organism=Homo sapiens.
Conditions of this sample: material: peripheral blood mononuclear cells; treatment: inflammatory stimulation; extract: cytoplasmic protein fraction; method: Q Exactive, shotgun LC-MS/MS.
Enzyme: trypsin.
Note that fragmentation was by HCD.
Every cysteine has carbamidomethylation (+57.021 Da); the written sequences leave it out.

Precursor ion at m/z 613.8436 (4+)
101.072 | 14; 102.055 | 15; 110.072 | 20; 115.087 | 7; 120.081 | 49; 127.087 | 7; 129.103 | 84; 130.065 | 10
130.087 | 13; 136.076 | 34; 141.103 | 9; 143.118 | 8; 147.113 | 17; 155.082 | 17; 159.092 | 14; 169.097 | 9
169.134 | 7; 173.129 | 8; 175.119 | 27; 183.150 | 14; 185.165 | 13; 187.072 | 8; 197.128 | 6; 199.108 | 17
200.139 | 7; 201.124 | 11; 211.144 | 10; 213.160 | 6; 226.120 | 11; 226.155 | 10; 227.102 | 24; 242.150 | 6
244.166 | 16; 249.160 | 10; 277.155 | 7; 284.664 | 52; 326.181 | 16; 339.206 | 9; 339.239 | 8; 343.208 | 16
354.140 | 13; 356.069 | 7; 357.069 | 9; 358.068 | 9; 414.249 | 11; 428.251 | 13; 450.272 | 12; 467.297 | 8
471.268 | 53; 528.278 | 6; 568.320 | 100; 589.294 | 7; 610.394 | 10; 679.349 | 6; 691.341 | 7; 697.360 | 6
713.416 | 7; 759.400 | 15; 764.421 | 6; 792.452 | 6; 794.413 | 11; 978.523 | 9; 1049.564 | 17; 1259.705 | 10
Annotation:
y1 +R: 175.119
y3 +PA: 343.208
y4 +A: 414.249
y5 +G: 471.268
y6 +P: 568.320
y6++: 284.664
y7 +E: 697.360
y8 +P: 794.413
b2 +KP: 226.155
b3 +L: 339.239
b4 +Q: 467.297
b9: 978.523
b10 +A: 1049.564
b12 +PL: 1259.705
y3-NH3: 326.181
y7-H2O: 679.349
b4-NH3: 450.272
internal PGA: 226.120
internal PLQ: 339.206
internal PLKASL: 610.394
imm. Q: 101.072
imm. E: 102.055
Match: KPLQPEVGEAPLKASLPEPGAPAR, probability 99%
PTMs: none
Formula: C110H182N30O33
Error: -1.3 ppm
Taxon: Homo sapiens
Precursor neutral mass: 2451.345 Da